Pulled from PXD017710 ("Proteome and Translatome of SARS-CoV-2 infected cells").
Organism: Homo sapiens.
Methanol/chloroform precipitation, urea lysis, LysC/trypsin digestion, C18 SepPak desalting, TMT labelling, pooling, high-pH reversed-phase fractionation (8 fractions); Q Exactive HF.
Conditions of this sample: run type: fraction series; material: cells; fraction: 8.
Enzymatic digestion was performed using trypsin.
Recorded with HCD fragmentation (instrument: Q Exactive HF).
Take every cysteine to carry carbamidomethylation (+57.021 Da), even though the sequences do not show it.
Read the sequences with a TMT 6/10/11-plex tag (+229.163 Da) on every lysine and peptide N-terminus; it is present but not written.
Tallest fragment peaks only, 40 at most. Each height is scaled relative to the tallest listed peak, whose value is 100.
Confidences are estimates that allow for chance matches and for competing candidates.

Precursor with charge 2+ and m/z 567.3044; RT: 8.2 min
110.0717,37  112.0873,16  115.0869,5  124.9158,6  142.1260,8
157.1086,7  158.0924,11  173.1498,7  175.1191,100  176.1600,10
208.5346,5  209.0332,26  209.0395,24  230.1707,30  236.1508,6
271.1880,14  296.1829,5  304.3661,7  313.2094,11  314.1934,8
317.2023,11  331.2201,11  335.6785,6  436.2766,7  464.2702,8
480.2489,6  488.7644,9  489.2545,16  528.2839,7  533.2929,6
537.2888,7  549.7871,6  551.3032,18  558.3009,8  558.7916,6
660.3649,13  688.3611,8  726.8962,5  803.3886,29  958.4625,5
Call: SFSHDRR
Confidence in the match: 0.99
Mods: only the fixed ones | Calculated monoisotopic mass: 1132.5940 Da | Error: +0.2 ppm | Intensity explained: 66% | Protein match: Periphilin-1 (PPHLN1, Q8NEY8) | Position in protein: 66-72 | Taxon: Homo sapiens
Peak assignments: Imm-H (110.0717), Imm-R-NH3 (112.0873), y(1)-H2O (157.1086), y(1)-NH3 (158.0924), y(1) (175.1191), whole tag (230.1707), y(2)-H2O (313.2094), y(2)-NH3 (314.1934), b(1) (317.2023), y(2) (331.2201), a(2) (436.2766), b(2) (464.2702), b(6)(2+) (480.2489), b(3)-H2O (533.2929), b(3) (551.3032), precursor-H2O(2+) (558.3009), precursor-NH3(2+) (558.7916), a(4) (660.3649), b(4) (688.3611), b(5) (803.3886)